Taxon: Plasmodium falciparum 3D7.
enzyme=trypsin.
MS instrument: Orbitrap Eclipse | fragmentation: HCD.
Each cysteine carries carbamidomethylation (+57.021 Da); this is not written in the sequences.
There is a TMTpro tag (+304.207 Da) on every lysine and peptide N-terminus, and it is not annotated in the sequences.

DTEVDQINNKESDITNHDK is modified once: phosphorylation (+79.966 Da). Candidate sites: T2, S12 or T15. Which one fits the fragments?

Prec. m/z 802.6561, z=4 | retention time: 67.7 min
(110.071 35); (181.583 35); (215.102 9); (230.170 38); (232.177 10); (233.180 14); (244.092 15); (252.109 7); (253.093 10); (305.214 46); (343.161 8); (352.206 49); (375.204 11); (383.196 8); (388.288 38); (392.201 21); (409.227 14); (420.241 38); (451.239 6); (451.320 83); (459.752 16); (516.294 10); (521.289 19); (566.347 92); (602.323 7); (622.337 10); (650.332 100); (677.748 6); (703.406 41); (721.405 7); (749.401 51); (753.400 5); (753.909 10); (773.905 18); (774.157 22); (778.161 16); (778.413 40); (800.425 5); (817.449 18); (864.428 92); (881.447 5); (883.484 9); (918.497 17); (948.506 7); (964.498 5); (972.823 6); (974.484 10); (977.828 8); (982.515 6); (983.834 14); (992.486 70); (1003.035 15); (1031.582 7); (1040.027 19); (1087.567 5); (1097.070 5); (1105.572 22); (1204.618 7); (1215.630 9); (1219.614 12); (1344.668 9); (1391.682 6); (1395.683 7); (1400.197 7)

It is S12, and not T15, that fits y5^2 at 459.752, y6^2 at 516.294 and y5 at 918.497. Looking at b3 at 650.332, b5 at 864.428 and b6 at 992.486, the match is with S12, not with T2. The modification is on S12: DTEVDQINNKES[Phospho]DITNHDK.

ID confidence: secure, 99%
Assignments: 110.071 = immonium H, 215.102 = int. VD, 244.092 = int. DQ, 252.109 = int. NH, 253.093 = int. HD, 305.214 = whole tag, 343.161 = int. VDQ, 352.206 = y3^2, 409.227 = y4^2, 420.241 = b1, 451.239 = y5-NH3^2, 451.320 = y1, 459.752 = y5^2, 516.294 = y6^2, 521.289 = b2, 566.347 = y2, 622.337 = a3, 650.332 = b3, 703.406 = y3, 721.405 = a4, 749.401 = b4, 778.161 = prec-H3PO4^4, 778.413 = prec-H3PO4^4+i, 800.425 = y4-NH3, 817.449 = y4, 864.428 = b5, 883.484 = b10^2, 918.497 = y5, 964.498 = a6, 974.484 = b6-H2O, 982.515 = b12-H3PO4^2, 992.486 = b6, 1003.035 = y12-H3PO4^2, 1031.582 = y6, 1040.027 = b13-H3PO4^2, 1087.567 = b7-H2O, 1105.572 = b7, 1215.630 = y8-H3PO4, 1219.614 = b8, 1344.668 = y9-H3PO4